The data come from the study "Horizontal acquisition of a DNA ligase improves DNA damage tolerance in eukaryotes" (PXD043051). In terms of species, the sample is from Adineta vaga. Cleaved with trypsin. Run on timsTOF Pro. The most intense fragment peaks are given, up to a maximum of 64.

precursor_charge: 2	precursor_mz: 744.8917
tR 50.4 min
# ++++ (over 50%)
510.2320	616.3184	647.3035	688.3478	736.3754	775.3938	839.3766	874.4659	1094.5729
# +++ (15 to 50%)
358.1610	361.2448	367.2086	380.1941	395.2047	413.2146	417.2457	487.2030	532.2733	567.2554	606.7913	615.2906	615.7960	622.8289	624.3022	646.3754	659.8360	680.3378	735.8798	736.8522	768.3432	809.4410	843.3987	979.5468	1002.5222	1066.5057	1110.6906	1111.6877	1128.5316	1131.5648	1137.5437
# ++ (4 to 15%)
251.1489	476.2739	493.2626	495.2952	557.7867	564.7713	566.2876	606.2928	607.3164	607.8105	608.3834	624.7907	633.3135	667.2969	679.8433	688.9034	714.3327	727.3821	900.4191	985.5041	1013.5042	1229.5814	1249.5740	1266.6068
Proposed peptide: LGSHN[+0.9840]GLYGLDTIK
Match probability: 99%
Alternative assignments: -
Formula: C66H105N17O22
Calculated mass: 1487.7620 Da
Matched intensity: 50%
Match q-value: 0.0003
Measured neutral mass: 1487.769 Da
Ion assignments: y11++ at 616.3184, precursor-NH3++ at 736.3754, b5+ at 510.2320, y10+ at 1094.5729, y13++ at 688.3478, precursor-H2O++ at 735.8798, y9+ at 979.5468, y12++ at 659.8360, b4+ at 395.2047, y6+ at 646.3754, y3+ at 361.2448, b7+ at 680.3378, b8+ at 843.3987, a4+ at 367.2086, b12++ isotope at 615.7960, y7+ at 809.4410, b11+ at 1128.5316, b12++ at 615.2906, b6+ at 567.2554, a10+ at 985.5041, b10+ at 1013.5042, y4+ at 476.2739, b11++ at 564.7713, y11-NH3++ at 607.8105, y11-H2O++ at 607.3164, b12-H2O++ at 606.2928, b9+ at 900.4191, b12+ at 1229.5814